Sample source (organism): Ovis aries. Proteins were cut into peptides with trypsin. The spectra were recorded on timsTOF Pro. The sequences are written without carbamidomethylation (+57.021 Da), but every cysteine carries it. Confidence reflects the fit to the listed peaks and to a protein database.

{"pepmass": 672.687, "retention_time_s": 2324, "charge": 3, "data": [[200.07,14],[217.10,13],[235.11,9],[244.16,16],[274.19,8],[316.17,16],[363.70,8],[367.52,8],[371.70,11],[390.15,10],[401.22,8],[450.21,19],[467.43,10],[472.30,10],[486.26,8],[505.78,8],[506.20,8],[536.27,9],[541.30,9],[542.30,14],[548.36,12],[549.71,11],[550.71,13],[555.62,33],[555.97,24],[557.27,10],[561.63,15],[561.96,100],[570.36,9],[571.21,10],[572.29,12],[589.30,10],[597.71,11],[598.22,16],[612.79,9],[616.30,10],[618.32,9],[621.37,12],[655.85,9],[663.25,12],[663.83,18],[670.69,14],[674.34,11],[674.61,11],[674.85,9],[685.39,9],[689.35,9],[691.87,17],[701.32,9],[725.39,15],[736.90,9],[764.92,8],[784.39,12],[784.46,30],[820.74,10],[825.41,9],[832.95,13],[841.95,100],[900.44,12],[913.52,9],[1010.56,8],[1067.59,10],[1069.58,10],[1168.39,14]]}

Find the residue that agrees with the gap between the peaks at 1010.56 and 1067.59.
Observed difference: 57.03. Matching residue: glycine (G). Residue mass: 57.02.

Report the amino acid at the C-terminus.
K (lysine).

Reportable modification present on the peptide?
The answer is no.

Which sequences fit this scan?
1. FSVPGFKGEGPEVDVNLPK [0.99]

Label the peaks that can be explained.
217.10 [b(2)-H2O], 235.11 [b(2)], 244.16 [y(2)], 316.17 [b(3)-H2O], 401.22 [internal-VPGF], 505.78 [y(9)²⁺], 570.36 [y(5)], 618.32 [y(12)-H2O²⁺], 685.39 [y(6)], 764.92 [y(14)²⁺], 784.46 [y(7)], 832.95 [y(16)-H2O²⁺], 841.95 [y(16)²⁺], 1010.56 [y(9)], 1067.59 [y(10)]

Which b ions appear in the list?
b2.